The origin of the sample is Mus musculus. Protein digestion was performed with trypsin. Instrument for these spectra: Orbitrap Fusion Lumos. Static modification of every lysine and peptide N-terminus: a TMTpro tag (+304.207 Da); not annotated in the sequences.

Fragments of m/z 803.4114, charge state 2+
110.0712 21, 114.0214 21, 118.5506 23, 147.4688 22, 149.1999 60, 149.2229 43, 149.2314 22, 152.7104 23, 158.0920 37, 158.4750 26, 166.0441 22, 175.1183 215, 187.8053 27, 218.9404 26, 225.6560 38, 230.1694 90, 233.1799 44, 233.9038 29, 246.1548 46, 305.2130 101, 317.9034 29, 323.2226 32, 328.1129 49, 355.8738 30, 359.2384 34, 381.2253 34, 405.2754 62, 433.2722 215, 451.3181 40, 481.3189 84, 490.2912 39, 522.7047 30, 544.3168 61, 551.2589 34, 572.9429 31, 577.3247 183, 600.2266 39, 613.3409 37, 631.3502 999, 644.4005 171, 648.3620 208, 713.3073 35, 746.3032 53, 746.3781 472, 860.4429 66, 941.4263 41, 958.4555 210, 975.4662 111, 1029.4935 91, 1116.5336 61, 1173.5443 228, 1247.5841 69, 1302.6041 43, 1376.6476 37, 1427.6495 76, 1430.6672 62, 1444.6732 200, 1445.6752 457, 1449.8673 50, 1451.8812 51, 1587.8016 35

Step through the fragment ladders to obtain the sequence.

Neutral mass 1604.808 Da (precursor m/z 803.4114, 2+).

y ions read from the C-terminal end; the starting point is water plus a proton (19.018):
y1 175.1183: +156.1005 = R
y2 246.1548: +71.0365 = A
y3 359.2384: +113.0836 = L/I
y 544.3168: +185.0784 = a gap consistent with A + N, or G + Q
y 631.3502: +87.0334 = S
y 746.3781: +115.0279 = D
y 958.4555: +212.0774 = a gap consistent with D + P
y 1029.4935: +71.0380 = A
y 1116.5336: +87.0401 = S
y 1173.5443: +57.0107 = G
MH+ exceeds the last y ion by 432.27, corresponding to Q with the terminal +304.21

The b-ion series, read from the N-terminus, with a start of 1.007 (one proton):
b1 433.2722: +432.2649 = Q with the terminal +304.21
b2 490.2912: +57.0190 = G
b3 577.3247: +87.0335 = S
b4 648.3620: +71.0373 = A
b6 860.4429: +212.0809 = a gap consistent with D + P
b7 975.4662: +115.0233 = D
b 1247.5841: +272.1179 = a gap, left open
MH+ less water exceeds the last b ion by 340.22, corresponding to a gap, left open

Sequence with mass gaps: QGSA<gap 212.0809>DS<gap 185.0784>LAR. Leu and Ile weigh the same, so both are written L.

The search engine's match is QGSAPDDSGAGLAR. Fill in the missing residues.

The gap of 212.0809 is PD, calculated 212.080.
The gap of 185.0784 is GAG, calculated 185.080.
Calculated mass 1604.808 Da; observed 1604.808 Da.

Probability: 99%
Ion assignments: 175.1183 (y1), 246.1548 (y2), 359.2384 (y3), 544.3168 (y6), 631.3502 (y7), 746.3781 (y8), 958.4555 (y10), 1029.4935 (y11), 1116.5336 (y12), 1173.5443 (y13), 433.2722 (b1), 490.2912 (b2), 577.3247 (b3), 648.3620 (b4), 860.4429 (b6), 975.4662 (b7), 1247.5841 (b11), 158.0920 (y1-NH3), 613.3409 (y7-H2O), 941.4263 (y10-NH3), 405.2754 (a1), 328.1129 (internal-PDD), 305.2130 (intact tag)